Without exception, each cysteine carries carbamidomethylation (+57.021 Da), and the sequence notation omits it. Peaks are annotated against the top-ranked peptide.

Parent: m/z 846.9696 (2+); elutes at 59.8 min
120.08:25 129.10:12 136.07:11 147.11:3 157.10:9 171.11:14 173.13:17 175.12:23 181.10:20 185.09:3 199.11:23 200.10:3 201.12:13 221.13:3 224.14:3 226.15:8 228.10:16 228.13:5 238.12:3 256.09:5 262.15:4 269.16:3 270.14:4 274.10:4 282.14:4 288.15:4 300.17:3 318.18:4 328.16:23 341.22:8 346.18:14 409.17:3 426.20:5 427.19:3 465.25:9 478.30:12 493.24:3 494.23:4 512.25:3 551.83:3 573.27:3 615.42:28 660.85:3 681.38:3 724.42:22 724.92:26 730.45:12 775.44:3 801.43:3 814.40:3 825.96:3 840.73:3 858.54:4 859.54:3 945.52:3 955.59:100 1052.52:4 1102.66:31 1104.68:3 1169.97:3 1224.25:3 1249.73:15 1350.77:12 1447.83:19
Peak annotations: 175.12 y1 +R, 615.42 y5, 730.45 y6 +D, 858.54 y7 +K, 955.59 y8 +P, 478.30 y8(2+), 1102.66 y9 +F, 551.83 y9(2+), 1249.73 y10 +F, 1350.77 y11 +T, 1447.83 y12 +P, 724.42 y12(2+), 228.10 b2-H2O, 426.20 b4-H2O, 573.27 b5-H2O, 171.11 int TP-CO, 181.10 int TP-H2O, 199.11 int TP, 226.15 int PK, 328.16 int PTF-H2O, 346.18 int PTF, 493.24 int PTFF, 120.08 immonium F, 724.92 y12(2+) M+1
Best candidate: (carb)-TTPTFFPKDILTLR [high]
Mods: carbamylation on the N-terminus
Formula: C79H125N19O22
Bonds covered: 9 of 13
Protein: Lysosomal alpha-glucosidase (GAA, P10253)
Location: 155-168
Species: Homo sapiens
Observed mass: 1691.925 Da
Order taken from the database: T1-T2, I10-L13

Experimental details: The sample analysed here came from Homo sapiens. Recorded for this sample: material: lung tissue; clinical group: lung squamous cell carcinoma tumor; method: label-free LC-MS/MS, Q Exactive, basic reversed-phase fractionation; fraction: bRPLC fraction 06. Peptides were generated by digestion with trypsin. Fragmentation method: HCD.